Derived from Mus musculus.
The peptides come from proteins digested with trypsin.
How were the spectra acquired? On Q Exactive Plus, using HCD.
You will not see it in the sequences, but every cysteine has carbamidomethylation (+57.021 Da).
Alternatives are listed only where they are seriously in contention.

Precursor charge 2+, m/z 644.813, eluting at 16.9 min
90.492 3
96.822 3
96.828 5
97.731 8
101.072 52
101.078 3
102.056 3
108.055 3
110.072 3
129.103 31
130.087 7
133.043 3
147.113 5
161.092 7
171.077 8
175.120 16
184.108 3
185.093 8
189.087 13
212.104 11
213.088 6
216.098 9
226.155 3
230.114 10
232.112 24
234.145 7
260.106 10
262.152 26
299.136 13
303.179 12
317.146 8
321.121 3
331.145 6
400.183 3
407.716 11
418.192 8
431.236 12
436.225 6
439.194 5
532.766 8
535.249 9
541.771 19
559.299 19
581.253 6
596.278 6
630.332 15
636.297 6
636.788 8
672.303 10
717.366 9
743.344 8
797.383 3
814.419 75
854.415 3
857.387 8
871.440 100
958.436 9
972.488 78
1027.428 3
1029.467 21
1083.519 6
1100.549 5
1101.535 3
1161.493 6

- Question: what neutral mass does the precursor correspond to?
  Taking the proton mass 1.00728 off the m/z and then multiplying by 2 gives 1287.611 Da.

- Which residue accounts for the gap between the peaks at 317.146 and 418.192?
  A difference of 101.046 is observed; it matches threonine (T), residue mass 101.048.

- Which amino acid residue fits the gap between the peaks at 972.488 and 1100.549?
  Observed difference: 128.061. Matching residue: glutamine (Q). Residue mass: 128.059.

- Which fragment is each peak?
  {"y1+ +R": 175.120, "y2+ +Q": 303.179, "y3+ +Q": 431.236, "y4+ +Q": 559.299, "y5+ +A": 630.332, "y6+ +S": 717.366, "y7+ +P": 814.419, "y7++": 407.716, "y8+ +G": 871.440, "y8++": 436.225, "y9+ +T": 972.488, "y10+ +Q": 1100.549, "b2+ +TS": 189.087, "b3+ +Q": 317.146, "b4+ +T": 418.192, "y7-NH3+": 797.383, "y8-NH3+": 854.415, "y10-NH3+": 1083.519, "y10-H2O++": 541.771, "b2-H2O+": 171.077, "b3-H2O+": 299.136, "b4-H2O+": 400.183, "a2+": 161.092, "precursor-NH3++": 636.297, "internal-PS": 185.093, "internal-QT-H2O": 212.104, "internal-SQ": 216.098, "internal-QT": 230.114, "immonium Q": 101.072}

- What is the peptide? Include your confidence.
  TSQTGPSAQQQR
Est. probability: 0.99
Other candidates: none found

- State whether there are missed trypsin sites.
  Missed cleavages: none.

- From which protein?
  Calcium-responsive transactivator (Ss18l1, Q8BW22), residues 377 to 388.